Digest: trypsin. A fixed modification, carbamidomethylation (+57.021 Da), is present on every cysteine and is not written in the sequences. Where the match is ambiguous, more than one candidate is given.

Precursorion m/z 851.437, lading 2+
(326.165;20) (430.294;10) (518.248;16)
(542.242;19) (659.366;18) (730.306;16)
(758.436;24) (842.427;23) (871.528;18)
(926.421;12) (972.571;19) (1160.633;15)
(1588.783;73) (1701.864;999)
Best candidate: LPDSEGMTLVNDIVAK - 0.99
Mods: none
Share of listed intensity explained: 99%
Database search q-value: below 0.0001
Observed mass: 1700.859 Da
What each peak is: b_3 = 326.17, y_4 = 430.29, b_5 = 542.24, y_6 = 659.37, b_7 = 730.31, y_7 = 758.44, p-18^2+ = 842.43, y_8 = 871.53, b_9-18 = 926.42, y_9 = 972.57, y_11 = 1160.63, y_15 = 1588.78, p = 1701.86